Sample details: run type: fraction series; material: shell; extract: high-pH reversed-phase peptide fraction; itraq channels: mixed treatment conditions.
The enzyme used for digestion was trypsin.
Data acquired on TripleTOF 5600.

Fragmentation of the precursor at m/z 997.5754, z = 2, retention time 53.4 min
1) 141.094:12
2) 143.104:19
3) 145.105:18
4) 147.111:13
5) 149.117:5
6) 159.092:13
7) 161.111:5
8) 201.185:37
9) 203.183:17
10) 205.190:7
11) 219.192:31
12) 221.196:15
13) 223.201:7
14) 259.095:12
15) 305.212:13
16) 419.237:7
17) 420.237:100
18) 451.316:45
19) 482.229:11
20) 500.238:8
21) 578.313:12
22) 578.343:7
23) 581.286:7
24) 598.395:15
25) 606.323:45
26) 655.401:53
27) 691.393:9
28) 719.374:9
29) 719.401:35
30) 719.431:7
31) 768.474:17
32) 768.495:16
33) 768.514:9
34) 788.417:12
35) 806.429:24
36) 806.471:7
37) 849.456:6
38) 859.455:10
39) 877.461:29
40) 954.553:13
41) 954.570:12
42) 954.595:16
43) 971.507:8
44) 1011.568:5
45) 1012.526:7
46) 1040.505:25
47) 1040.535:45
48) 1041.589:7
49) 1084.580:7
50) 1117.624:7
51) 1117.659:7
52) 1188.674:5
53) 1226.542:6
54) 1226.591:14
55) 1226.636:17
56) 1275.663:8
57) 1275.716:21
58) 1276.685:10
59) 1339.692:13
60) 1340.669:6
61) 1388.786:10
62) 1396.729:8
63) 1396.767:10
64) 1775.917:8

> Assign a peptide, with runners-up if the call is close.
[iTRAQ8plex]-DWLSAYWLGFK[iTRAQ8plex] [0.99]

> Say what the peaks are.
420.237  b1
655.401  y3
1040.535  b6
451.316  y1
606.323  b2
719.401  b3
877.461  b5
806.429  b4
1275.716  y8
1226.636  b7
768.495  y4
598.395  y2
159.092  immonium W
305.212  tag ion
1339.692  b8
954.570  y5
578.313  a2
788.417  b4-H2O
859.455  b5-H2O
1388.786  y9
1396.729  b9
1117.624  y6
1188.674  y7

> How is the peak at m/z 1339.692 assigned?
The peak at m/z 1339.692 comes from b8, that is, the first 8 residues (DWLSAYWL), charge 1+.

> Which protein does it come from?
2-oxoglutarate dehydrogenase, mitochondrial (Ahy_A04g017206, A0A445DAD3), residues 580 to 590.

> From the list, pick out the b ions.
b1, b2, b3, b4, b5, b6, b7, b8 and b9.

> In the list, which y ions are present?
y1, y2, y3, y4, y5, y6, y7, y8 and y9.